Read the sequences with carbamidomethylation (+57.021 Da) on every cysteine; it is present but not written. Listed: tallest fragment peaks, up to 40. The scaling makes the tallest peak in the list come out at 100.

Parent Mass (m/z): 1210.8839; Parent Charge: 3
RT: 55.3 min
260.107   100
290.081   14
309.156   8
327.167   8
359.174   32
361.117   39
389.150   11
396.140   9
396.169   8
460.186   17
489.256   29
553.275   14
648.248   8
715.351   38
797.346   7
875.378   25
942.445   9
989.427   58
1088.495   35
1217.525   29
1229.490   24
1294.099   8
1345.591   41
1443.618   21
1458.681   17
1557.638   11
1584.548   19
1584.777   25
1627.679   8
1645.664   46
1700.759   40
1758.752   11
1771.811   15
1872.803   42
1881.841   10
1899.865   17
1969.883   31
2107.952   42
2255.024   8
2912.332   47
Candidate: CVVCEAPTQPYAFHAQANQLQEVNCPEGWAR
Match confidence: 99%
Modified residues: only the fixed ones; Elemental formula: C156H232N46O49S3; Calculated monoisotopic mass: 3629.6238 Da; Precursor mass error: +1.7 ppm; Intensity explained: 70%; Bonds covered: 17 of 30; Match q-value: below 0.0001; Precursor neutral mass: 3629.630 Da; Residues the ladder does not order: C1-V2, C4-E5, P7-A12, H14-A15, N18-Q19, P26-E27, G28-R31
Annotated peaks:
  260.107 b2
  989.427 y8
  2912.332 y25
  2107.952 y18
  1345.591 y11
  1700.759 y14
  361.117 internal CEA
  715.351 y6
  1088.495 y9
  359.174 b3
  1217.525 y10
  489.256 y4
  875.378 y7
  1899.865 y16
  460.186 internal VCEA
  1458.681 y12
  1771.811 y15
  290.081 internal CE
  389.150 internal VCE
  1881.841 y16-H2O
  2255.024 y19
  648.248 b5
  309.156 internal PTQ-H2O
  327.167 internal PTQ

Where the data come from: The sample was sourced from Schistosoma mansoni. Conditions of this sample: material: esophageal fragment; time: adult, 45 days after mouse infection. Protein digestion was performed with trypsin.